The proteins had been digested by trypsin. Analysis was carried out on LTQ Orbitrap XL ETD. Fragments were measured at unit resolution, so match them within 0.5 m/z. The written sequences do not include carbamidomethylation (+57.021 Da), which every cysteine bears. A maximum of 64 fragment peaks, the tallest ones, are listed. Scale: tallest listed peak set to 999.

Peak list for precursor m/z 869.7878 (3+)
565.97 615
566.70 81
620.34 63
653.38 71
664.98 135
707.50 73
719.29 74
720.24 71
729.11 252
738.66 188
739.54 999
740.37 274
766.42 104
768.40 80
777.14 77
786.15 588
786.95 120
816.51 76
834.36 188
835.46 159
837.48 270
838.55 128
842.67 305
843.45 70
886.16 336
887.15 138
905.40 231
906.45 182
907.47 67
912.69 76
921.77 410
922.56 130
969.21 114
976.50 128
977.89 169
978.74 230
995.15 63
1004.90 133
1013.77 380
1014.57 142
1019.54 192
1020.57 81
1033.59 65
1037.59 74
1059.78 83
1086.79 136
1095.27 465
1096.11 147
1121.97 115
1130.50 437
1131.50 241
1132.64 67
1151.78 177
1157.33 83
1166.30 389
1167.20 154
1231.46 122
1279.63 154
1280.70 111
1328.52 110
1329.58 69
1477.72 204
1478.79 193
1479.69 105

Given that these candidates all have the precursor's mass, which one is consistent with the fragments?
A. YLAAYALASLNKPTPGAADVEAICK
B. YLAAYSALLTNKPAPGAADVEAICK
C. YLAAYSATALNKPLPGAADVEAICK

YLAAYALASLNKPTPGAADVEAICK, candidate A. The counts of b and y ions that match are 30 for A, 17 for B and 18 for C.

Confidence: almost certain
Explained peaks: 565.97 -> y11++ | 620.34 -> y5 | 653.38 -> b6 | 664.98 -> y13++ | 719.29 -> y6 | 729.11 -> y14++ | 739.54 -> b14++ | 766.42 -> b7 | 786.15 -> y15++ | 816.51 -> b16++ | 834.36 -> y7 | 837.48 -> b8 | 838.55 -> b8 iso1 | 842.67 -> y16++ | 886.16 -> y17++ | 905.40 -> y8 | 921.77 -> y18++ | 976.50 -> y9 | 977.89 -> y19++ | 1013.77 -> y20++ | 1019.54 -> b10-H2O | 1020.57 -> b10-H2O iso1 | 1033.59 -> y10 | 1037.59 -> b10 | 1095.27 -> y21++ | 1130.50 -> y11 | 1131.50 -> y11 iso1 | 1166.30 -> y23++ | 1231.46 -> y12 | 1279.63 -> b12 | 1280.70 -> b12 iso1 | 1328.52 -> y13 | 1329.58 -> y13 iso1 | 1477.72 -> b14 | 1478.79 -> b14 iso1